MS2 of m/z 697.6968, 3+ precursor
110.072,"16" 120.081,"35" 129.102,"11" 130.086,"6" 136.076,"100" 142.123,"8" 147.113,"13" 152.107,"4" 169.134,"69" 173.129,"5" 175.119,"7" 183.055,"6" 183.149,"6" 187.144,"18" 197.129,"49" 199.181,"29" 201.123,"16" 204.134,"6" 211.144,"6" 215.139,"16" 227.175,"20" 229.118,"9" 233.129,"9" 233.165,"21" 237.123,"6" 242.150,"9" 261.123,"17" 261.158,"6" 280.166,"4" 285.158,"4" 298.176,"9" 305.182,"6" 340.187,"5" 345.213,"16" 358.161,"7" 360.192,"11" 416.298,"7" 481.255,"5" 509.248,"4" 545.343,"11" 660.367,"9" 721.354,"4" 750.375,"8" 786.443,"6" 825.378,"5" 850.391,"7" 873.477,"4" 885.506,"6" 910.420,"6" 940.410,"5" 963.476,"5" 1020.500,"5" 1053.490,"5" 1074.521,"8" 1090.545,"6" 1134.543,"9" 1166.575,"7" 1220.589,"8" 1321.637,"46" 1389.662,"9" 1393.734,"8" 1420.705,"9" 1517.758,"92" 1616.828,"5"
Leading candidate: LTYPVPVTEW[+31.9898]NVDELRK - 0.90
Modified residues: dioxidation on W10
Elemental formula: C95H147N23O30
Theoretical neutral mass: 2090.0684 Da
Mass error: +0.1 ppm
Share of listed intensity explained: 56%
Backbone bonds with an ion: 11 of 16
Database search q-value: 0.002
Observed mass: 2090.069 Da
Order not fixed by the main ion series: L1-T2, Y3-P4, E9-W10, N11-V12, L15-R16
Peak assignments:
immonium Y 136.076
y12 1517.758
b2-H2O 197.129
y10 1321.637
a2 187.144
int. YP 261.123
int. VT 201.123
b2 215.139
y1 147.113
y1-H2O 129.102
y4 545.343
b3-H2O 360.192
y11 1420.705
int. PVT 298.176
y5 660.367
int. YP-CO 233.129
y9 1220.589
y8-NH3 1074.521
y12-H2O^2+ 750.375
y3 416.298
int. DEL 358.161
y1-NH3 130.086
int. VT-CO 173.129
y13 1616.828
int. PVT-H2O 280.166
y7 873.477

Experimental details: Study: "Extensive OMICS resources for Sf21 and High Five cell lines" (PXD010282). The study's record names Spodoptera frugiperda and Trichoplusia ni. Enzyme used for proteolysis: trypsin. Where isotope peaks gave a fragment's charge, it was converted to its singly charged m/z.